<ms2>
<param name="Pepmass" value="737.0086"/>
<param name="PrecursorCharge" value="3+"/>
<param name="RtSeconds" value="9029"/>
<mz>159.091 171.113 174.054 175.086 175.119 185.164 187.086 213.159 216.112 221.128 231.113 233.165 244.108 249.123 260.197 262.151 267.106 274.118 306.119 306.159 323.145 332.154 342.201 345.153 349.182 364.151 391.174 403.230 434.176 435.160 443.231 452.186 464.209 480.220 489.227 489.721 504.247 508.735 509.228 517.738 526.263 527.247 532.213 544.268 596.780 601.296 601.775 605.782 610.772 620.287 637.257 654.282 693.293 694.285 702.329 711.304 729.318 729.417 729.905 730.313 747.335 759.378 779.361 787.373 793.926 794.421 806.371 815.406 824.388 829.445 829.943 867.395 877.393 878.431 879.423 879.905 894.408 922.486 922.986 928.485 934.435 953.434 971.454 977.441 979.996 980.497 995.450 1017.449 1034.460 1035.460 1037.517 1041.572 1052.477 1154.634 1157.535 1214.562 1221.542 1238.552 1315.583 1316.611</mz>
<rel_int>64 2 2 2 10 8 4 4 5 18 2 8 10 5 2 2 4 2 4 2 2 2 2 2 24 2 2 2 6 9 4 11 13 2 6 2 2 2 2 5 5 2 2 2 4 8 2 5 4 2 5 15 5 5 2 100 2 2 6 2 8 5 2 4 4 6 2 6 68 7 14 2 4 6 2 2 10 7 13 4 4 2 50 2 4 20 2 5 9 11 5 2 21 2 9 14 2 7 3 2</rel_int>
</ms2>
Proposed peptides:
- QGHEPPTFTGWFLGW[Trp->Kynurenin]DSSR [probable, 90%]
PTMs: oxidation to kynurenine on W15
Share of listed intensity explained: 72%
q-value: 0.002
Source protein: Scinderin (Scin, Q60604)
Residues: 696-714
Fragment ions:
m/z 159.091: Imm-W
m/z 171.113: LG internal
m/z 175.119: y1
m/z 216.112: GW-CO internal
m/z 221.128: TF-CO internal
m/z 231.113: TF-H2O internal
m/z 244.108: GW internal
m/z 249.123: TF internal
m/z 262.151: y2
m/z 267.106: HE internal
m/z 306.119: b3-NH3
m/z 323.145: b3
m/z 332.154: y3-NH3
m/z 345.153: TGW internal
m/z 349.182: y3
m/z 391.174: GWF internal
m/z 434.176: b4-H2O
m/z 435.160: b4-NH3
m/z 443.231: PPTF internal
m/z 452.186: b4
m/z 464.209: y4
m/z 489.227: b9-H2O++
m/z 489.721: b9-NH3++
m/z 504.247: PTFTG internal
m/z 517.738: b10-H2O++
m/z 532.213: b5-NH3
m/z 601.296: PPTFTG internal
m/z 610.772: b11-H2O++
m/z 637.257: y5-NH3
m/z 654.282: y5
m/z 693.293: y6-H2O
m/z 711.304: y6
m/z 730.313: b7-NH3
m/z 747.335: b7
m/z 806.371: y7-H2O
m/z 824.388: y7
m/z 879.423: y15++
m/z 894.408: b8
m/z 971.454: y8
m/z 977.441: b9-H2O
m/z 995.450: b9
m/z 1034.460: b10-H2O
m/z 1035.460: b10-H2O M+1
m/z 1052.477: b10
m/z 1157.535: y9
m/z 1214.562: y10
m/z 1238.552: b11

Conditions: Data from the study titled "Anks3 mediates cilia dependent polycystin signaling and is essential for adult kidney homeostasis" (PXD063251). The sample was prepared from Mus musculus. Sample conditions: strain: Pkd1 flox/flox; Pax8rtTA; TetOCre; material: primary kidney cell culture; extract: anti-Anks3 immunoprecipitate, 75 kDa gel band. Proteolytic enzyme: trypsin. Spectrometer: Q Exactive Plus.